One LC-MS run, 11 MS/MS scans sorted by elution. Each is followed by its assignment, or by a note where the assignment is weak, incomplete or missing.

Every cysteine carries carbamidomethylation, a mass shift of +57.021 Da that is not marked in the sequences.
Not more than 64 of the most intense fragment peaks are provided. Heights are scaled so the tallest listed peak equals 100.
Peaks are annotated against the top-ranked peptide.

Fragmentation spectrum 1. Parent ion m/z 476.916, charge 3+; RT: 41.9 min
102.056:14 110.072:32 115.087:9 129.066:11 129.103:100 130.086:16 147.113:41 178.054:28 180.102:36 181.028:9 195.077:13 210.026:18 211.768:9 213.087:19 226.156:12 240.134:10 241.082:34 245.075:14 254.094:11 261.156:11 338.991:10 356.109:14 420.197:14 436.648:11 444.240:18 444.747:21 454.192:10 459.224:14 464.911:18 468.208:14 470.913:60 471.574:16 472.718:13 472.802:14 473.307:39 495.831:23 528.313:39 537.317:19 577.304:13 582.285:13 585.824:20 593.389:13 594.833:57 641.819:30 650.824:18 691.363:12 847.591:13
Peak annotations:
ion	m/z
y1+	147.113
y4+	473.307
y8++	472.802
y9++	537.317
y10++	594.833
b2+	241.082
b3+	356.109
b11++	641.819
y1-H2O+	129.103
y1-NH3+	130.086
y9-H2O++	528.313
y10-H2O++	585.824
a2+	213.087
precursor-H2O+++	470.913
internal-KP	226.156
internal-ED	245.075
E immonium	102.056
Peptide candidates:
  [Gln->pyro-Glu]-QEDENTKKPTKK [90%]
Modified residues: cyclisation to pyroglutamate on the N-terminus; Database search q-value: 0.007; Taxon: Saccharomyces cerevisiae; Stretches of unproven order: Q1-E2, N5-K8, P9-K11

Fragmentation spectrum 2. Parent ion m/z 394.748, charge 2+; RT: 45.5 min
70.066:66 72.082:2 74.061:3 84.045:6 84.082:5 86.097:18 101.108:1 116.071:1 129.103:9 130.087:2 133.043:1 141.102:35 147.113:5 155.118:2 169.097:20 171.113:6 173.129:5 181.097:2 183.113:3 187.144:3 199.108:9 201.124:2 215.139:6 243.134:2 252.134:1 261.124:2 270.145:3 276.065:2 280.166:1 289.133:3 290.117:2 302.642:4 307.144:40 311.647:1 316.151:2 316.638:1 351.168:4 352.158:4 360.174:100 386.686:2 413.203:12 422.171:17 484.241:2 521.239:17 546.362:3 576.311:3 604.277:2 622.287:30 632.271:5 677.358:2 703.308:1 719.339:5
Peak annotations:
ion	m/z
y1+	147.113
y5+	546.362
b2+	243.134
y1-H2O+	129.103
y1-NH3+	130.087
a2+	215.139
E-H2O immonium	84.045
K-NH3 immonium	84.082
L/I immonium	86.097
K immonium	101.108
Peptide candidates:
  LESALKK [60%]
Likely also present: APTVDCK (2+), giving b2+ 169.097, b3+ 270.145, y2+ 307.144, y3+ 422.171, b5+ 484.241, y4+ 521.239, y5+ 622.287, y6+ 719.339

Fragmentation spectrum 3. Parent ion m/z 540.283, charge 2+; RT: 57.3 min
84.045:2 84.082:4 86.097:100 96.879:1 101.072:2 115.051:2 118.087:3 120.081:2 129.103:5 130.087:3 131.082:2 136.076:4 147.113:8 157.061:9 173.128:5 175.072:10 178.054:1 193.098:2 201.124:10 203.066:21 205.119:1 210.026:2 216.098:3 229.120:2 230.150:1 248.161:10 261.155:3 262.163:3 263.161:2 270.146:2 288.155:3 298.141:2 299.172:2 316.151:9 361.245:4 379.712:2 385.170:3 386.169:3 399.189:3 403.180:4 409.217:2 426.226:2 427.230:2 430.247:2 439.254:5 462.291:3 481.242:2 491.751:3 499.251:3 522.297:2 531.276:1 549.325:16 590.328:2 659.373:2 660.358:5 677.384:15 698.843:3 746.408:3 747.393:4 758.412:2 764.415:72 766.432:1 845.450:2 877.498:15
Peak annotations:
ion	m/z
y1+	147.113
y2+	248.161
y3+	361.245
y4+	462.291
y5+	549.325
y6+	677.384
y7+	764.415
y8+	877.498
y8++	439.254
b2+	203.066
b3+	316.151
b4+	403.180
y1-H2O+	129.103
y1-NH3+	130.087
y2-H2O+	230.150
y6-H2O+	659.373
y6-NH3+	660.358
y7-H2O+	746.408
y7-NH3+	747.393
y8-H2O++	430.247
b3-H2O+	298.141
b4-H2O+	385.170
a2+	175.072
a3+	288.155
precursor-H2O++	531.276
internal-IS-CO	173.128
internal-IS	201.124
internal-SQ	216.098
internal-DI	229.120
Q-NH3 immonium	84.045
K-NH3 immonium	84.082
L/I immonium	86.097
Q immonium	101.072
Peptide candidates:
  SDISQSTITK [99%]
Modified residues: none; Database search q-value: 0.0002; Taxon: Saccharomyces cerevisiae; Stretches of unproven order: S1-D2

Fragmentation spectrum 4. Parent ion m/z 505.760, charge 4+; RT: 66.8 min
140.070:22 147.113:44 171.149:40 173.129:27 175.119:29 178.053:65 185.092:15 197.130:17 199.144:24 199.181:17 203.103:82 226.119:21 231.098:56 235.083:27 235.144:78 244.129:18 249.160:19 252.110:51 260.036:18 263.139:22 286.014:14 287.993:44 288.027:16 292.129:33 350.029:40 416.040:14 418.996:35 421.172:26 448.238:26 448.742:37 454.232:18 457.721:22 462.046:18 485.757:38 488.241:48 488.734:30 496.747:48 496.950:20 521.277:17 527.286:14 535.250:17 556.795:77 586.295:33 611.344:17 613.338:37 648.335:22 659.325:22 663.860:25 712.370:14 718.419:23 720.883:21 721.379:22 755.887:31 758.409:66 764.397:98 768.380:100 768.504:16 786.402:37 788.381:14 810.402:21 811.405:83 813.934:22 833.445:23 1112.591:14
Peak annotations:
ion	m/z
y1+	175.119
y6+	718.419
y7+	833.445
y8++	485.757
y9++	521.277
y10+	1112.591
y10++	556.795
y11++	613.338
y12++	663.860
y13++	720.883
y14++	764.397
y15++	813.934
y16++++	448.238
b2+	231.098
y13-NH3++	712.370
y14-NH3++	755.887
a2+	203.103
y13++ 13C	721.379
Peptide candidates:
  TEYVSNTIAAHDNTSLKR [99%]
Modified residues: none; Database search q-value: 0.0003; Taxon: Saccharomyces cerevisiae; Stretches of unproven order: T1-E2, N13-K17

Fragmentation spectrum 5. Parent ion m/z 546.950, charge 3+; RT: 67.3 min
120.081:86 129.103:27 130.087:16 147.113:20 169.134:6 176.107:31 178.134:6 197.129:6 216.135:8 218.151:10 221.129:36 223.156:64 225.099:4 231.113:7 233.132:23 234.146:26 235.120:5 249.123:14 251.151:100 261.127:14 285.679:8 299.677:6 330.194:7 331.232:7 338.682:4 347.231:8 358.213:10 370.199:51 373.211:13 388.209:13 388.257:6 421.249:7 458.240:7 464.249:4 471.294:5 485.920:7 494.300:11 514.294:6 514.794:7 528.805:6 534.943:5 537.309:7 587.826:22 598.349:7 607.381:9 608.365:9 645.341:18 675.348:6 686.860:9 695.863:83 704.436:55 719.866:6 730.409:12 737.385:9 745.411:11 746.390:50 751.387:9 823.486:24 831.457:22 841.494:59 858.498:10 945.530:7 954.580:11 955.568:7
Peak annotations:
ion	m/z
y1+	147.113
y2+	218.151
y3+	331.232
y10++	587.826
y11++	645.341
y12++	695.863
y13++	746.390
b2+	249.123
y1-H2O+	129.103
y1-NH3+	130.087
y12-H2O++	686.860
y13-H2O++	737.385
b2-H2O+	231.113
a2+	221.129
F immonium	120.081
Peptide candidates:
  FTTDSEEKVRDLAK [99%]
Modified residues: none; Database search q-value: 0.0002; Taxon: Saccharomyces cerevisiae; Stretches of unproven order: S5-D11

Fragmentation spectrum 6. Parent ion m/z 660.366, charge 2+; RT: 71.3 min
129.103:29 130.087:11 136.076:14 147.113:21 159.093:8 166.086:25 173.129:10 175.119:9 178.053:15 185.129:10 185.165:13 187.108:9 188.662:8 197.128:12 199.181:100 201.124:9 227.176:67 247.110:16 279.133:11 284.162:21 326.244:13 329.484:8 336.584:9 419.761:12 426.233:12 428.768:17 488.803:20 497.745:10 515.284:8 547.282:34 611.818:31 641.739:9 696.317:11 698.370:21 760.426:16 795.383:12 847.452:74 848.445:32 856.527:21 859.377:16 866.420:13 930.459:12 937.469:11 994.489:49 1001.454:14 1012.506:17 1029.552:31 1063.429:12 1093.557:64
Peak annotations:
ion	m/z
y1+	147.113
y7+	760.426
y8+	847.452
y9+	994.489
y9++	497.745
y10+	1093.557
y10++	547.282
b2+	227.176
b3+	326.244
y1-H2O+	129.103
y1-NH3+	130.087
y10-CH4SO+	1029.552
y10-CH4SO++	515.284
a2+	199.181
internal-VM[Oxidation]	247.110
Peptide candidates:
  IIVM[Oxidation]SATLQAEK [90%]
Modified residues: oxidation on M4; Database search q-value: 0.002; Taxon: Saccharomyces cerevisiae; Stretches of unproven order: A6-E11

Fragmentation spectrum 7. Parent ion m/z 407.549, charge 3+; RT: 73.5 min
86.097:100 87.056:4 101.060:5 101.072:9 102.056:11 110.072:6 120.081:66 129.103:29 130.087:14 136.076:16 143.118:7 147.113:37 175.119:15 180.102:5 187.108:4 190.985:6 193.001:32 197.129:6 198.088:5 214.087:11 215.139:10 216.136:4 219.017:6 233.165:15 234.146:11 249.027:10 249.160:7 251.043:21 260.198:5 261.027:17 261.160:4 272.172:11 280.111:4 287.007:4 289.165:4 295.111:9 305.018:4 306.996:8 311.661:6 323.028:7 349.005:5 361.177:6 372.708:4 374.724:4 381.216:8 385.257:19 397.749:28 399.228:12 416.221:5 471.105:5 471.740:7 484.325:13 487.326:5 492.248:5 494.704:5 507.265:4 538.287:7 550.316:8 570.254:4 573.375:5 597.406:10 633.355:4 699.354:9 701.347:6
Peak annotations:
ion	m/z
y1+	147.113
y2+	260.198
y6++	372.708
y7++	416.221
b2+	261.160
y1-H2O+	129.103
y1-NH3+	130.087
y8-H2O++	471.740
a2+	233.165
L/I immonium	86.097
E immonium	102.056
H immonium	110.072
F immonium	120.081
Peptide candidates:
  FIESHAEFIK [99%]
Modified residues: none; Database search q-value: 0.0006; Taxon: Saccharomyces cerevisiae; Stretches of unproven order: F1-I2, H5-F8

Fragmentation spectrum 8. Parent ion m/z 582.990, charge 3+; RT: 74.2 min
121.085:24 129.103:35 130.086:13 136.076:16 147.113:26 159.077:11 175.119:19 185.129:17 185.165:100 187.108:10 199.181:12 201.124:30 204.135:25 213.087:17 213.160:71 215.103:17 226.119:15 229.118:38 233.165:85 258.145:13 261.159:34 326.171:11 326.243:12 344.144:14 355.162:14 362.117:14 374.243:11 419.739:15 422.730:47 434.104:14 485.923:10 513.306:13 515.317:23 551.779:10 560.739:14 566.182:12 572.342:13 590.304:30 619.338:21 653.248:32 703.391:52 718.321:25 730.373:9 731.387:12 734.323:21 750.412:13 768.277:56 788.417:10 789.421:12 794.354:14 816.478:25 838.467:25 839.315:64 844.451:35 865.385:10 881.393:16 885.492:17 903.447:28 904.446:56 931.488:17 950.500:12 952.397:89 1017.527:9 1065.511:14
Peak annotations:
ion	m/z
y1+	147.113
y2+	261.159
y3+	374.243
y6+	619.338
y8+	844.451
y8++	422.730
y9+	931.488
b7+	590.304
b8+	703.391
b9+	816.478
y1-H2O+	129.103
y1-NH3+	130.086
y5-NH3++	258.145
y7-NH3+	730.373
b10-H2O+	885.492
internal-PGA	226.119
internal-VLL	326.243
Peptide candidates:
  GAHPGAVLLSPQSSAINK [90%]
Modified residues: none; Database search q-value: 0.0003; Taxon: Saccharomyces cerevisiae; Stretches of unproven order: G1-V7, P11-Q12, S13-A15

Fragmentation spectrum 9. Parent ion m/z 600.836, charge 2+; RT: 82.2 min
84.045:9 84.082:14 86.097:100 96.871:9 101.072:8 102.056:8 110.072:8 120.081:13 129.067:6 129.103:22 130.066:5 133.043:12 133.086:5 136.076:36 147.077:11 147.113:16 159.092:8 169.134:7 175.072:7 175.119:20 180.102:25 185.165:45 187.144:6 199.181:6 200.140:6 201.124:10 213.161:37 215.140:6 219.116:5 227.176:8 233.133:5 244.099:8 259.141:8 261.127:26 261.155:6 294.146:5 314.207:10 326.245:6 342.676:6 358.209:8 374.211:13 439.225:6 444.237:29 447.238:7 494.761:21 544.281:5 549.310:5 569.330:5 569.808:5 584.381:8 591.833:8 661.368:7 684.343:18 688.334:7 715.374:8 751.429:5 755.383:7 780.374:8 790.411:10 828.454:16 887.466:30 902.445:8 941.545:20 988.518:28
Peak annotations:
ion	m/z
y1+	147.113
y6+	790.411
y7+	887.466
y7++	444.237
y8+	988.518
y8++	494.761
b2+	213.161
b3+	314.207
y1-H2O+	129.103
a2+	185.165
precursor-H2O++	591.833
E-H2O immonium	84.045
K-NH3 immonium	84.082
L/I immonium	86.097
Q immonium	101.072
E immonium	102.056
C(cam) immonium	133.043
Peptide candidates:
  IVTPCQELLK [90%]
Modified residues: only the fixed ones; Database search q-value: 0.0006; Taxon: Saccharomyces cerevisiae; Stretches of unproven order: I1-V2, C5-L9

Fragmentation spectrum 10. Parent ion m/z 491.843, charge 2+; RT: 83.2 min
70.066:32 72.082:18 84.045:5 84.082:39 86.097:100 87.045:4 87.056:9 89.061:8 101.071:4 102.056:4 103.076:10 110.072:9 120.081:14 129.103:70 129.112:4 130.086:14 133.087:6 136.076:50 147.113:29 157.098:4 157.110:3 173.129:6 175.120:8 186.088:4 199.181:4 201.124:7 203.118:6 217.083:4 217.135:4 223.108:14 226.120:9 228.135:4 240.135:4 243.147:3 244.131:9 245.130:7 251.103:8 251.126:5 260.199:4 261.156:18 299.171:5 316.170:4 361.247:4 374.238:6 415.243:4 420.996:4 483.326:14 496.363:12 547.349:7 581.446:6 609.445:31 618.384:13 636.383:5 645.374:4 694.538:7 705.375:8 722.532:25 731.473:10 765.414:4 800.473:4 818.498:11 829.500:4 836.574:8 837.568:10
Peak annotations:
ion	m/z
y1+	147.113
y2+	261.156
y3+	374.238
b4+	496.363
b5+	609.445
b6+	722.532
b7+	836.574
y1-H2O+	129.103
y1-NH3+	130.086
y2-H2O+	243.147
y2-NH3+	244.131
a1+	129.112
a5+	581.446
a6+	694.538
precursor-NH3++	483.326
K-NH3 immonium	84.082
L/I immonium	86.097
N immonium	87.056
Peptide candidates:
  RLILILNK [85%]
  RLLLLLNK [10%]
The I/L forms fit the peaks equally well.
Modified residues: none; Stretches of unproven order: R1-L4

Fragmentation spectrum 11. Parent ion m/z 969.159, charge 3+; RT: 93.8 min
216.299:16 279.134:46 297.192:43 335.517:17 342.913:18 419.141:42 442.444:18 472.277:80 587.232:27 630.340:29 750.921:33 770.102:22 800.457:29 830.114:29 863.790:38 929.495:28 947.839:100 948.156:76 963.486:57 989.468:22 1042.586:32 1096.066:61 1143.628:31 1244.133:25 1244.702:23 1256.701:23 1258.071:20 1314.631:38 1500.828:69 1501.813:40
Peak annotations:
ion	m/z
y4+	472.277
y6+	630.340
y8+	800.457
y9+	929.495
y10+	1042.586
y11+	1143.628
y12+	1256.701
y14+	1500.828
y14++	750.921
y21++	1096.066
b4+	419.141
b6+	587.232
precursor-NH3+++	963.486
internal-PAK	297.192
Peptide candidates:
  SDDTPAKPSSSGM[Oxidation]KPFLTLEGISAPLDK [90%]
Modified residues: oxidation on M13; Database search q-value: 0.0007; Taxon: Saccharomyces cerevisiae; Stretches of unproven order: S1-T4, P5-A6, P8-K14, P15-F16, G21-I22, S23-A24, P25-K28

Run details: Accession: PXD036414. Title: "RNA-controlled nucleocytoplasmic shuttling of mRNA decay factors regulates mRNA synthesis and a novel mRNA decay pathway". Sampled organism(s): Saccharomyces cerevisiae. The sample: treatment: anti-FLAG pull-down (bait Xrn1-FLAG); extract: SDS-PAGE in-gel tryptic digest. The protein sample was treated with trypsin for digestion. Note that the data were acquired on Q Exactive with HCD fragmentation.